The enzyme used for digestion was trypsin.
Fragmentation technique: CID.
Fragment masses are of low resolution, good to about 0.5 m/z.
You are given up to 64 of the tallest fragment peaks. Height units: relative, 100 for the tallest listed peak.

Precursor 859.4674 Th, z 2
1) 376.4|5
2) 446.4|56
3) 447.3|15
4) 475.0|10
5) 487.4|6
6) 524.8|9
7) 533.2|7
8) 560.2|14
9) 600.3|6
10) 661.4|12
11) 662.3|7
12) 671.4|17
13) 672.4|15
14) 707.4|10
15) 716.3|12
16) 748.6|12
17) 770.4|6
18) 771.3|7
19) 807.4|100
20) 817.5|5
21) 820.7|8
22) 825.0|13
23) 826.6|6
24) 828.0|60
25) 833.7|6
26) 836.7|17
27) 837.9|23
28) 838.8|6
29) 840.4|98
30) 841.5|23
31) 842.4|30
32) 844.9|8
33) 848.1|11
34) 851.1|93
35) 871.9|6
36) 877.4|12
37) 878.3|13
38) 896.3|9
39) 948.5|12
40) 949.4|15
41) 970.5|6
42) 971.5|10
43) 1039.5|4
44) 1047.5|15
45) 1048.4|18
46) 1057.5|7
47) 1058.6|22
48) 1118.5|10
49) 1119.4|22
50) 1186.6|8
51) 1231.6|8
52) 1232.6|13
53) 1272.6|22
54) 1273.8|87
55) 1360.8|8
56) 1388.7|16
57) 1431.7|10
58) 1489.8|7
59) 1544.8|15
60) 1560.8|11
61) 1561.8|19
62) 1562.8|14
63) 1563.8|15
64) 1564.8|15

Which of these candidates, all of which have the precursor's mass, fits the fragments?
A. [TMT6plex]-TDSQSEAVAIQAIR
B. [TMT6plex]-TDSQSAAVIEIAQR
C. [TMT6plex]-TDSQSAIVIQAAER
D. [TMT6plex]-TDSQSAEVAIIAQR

Result: A, [TMT6plex]-TDSQSEAVAIQAIR. Series b and y, matched ions: 17 for A, 10 for B, 7 for C and 15 for D.

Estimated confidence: high, 99%
Identified fragments:
| m/z | ion |
|---|---|
| 446.4 | b2+ |
| 447.3 | b2+ 13C |
| 487.4 | y4+ |
| 533.2 | b3+ |
| 600.3 | y5+ |
| 661.4 | b4+ |
| 671.4 | y6+ |
| 770.4 | y7+ |
| 841.5 | y8+ |
| 877.4 | b6+ |
| 948.5 | b7+ |
| 970.5 | y9+ |
| 1039.5 | y10-H2O+ |
| 1047.5 | b8+ |
| 1057.5 | y10+ |
| 1118.5 | b9+ |
| 1231.6 | b10+ |
| 1272.6 | y12+ |